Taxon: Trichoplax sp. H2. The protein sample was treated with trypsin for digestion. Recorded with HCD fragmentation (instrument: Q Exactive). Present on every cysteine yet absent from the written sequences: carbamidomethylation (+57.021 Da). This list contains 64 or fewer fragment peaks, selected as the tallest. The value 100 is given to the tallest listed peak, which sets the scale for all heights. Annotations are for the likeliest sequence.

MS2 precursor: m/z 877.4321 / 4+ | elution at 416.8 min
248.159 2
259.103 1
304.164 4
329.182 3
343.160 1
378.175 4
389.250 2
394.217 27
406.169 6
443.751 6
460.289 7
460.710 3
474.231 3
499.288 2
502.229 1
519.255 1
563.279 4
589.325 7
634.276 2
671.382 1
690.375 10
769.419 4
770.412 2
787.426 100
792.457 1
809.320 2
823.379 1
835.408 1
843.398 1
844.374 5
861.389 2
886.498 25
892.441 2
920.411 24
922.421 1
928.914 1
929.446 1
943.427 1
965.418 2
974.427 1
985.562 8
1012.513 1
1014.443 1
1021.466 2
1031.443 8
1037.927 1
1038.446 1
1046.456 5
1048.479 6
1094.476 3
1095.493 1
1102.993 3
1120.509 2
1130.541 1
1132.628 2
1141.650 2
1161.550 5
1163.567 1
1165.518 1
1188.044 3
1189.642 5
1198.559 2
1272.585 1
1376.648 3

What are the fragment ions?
{"b3": 259.103, "int(GFV)": 304.164, "int(IDN)": 343.160, "a4": 378.175, "y3": 389.250, "y7++": 394.217, "b4": 406.169, "y8++": 443.751, "y4": 460.289, "b5-NH3": 502.229, "b5": 519.255, "y5": 589.325, "b6": 634.276, "y6": 690.375, "y7-H2O": 769.419, "y7-NH3": 770.412, "y7": 787.426, "b8-H2O": 843.398, "b8-NH3": 844.374, "y8": 886.498, "y9": 985.562, "b18-NH3++": 1037.927, "b18++": 1046.456, "b19-NH3++": 1094.476, "b19++": 1102.993, "b10": 1120.509, "y10": 1132.628, "b21++": 1188.044, "y11": 1189.642}

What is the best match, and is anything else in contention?
GSNFIDNICVYAESDKDYIIGFVVPTEATLR
Chance of being right: 0.99

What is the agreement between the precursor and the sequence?
The theoretical value, m/z 877.4342, yields a relative error of -2.3 ppm.

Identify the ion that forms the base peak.
For m/z 787.426, the assignment is y7: the last 7 residues (PTEATLR), charge 1+.

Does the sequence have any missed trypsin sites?
Uncut after K16; total 1.